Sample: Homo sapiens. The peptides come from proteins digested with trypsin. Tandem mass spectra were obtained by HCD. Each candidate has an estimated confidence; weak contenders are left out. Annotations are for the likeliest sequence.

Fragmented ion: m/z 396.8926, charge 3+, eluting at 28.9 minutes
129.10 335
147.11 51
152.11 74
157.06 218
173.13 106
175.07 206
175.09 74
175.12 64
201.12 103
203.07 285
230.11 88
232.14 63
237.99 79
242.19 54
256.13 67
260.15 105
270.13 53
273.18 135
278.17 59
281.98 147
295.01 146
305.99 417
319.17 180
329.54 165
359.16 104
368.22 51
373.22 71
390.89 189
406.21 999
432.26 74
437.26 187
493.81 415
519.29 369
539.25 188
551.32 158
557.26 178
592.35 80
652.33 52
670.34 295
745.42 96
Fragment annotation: 147.11 (y1), 152.11 (y2^2), 432.26 (y3), 273.18 (y4^2), 745.42 (y6), 373.22 (y6^2), 437.26 (y7^2), 493.81 (y8^2), 329.54 (y8^3), 551.32 (y9^2), 203.07 (b2), 129.10 (y1-H2O), 175.07 (a2), 390.89 (prec-H2O^3)
Top candidate: SDLKAELERK
Reliability: 0.99
Alternatives: none in contention
Chemical formula: C50H89N15O18 | Calculated monoisotopic mass: 1187.6510 Da | Precursor mass error: +4.2 ppm | Protein: Cytoplasmic dynein 1 intermediate chain 1 (DYNC1I1, O14576) | Protein positions: 5-14 | Stretches of unproven order: A5-E6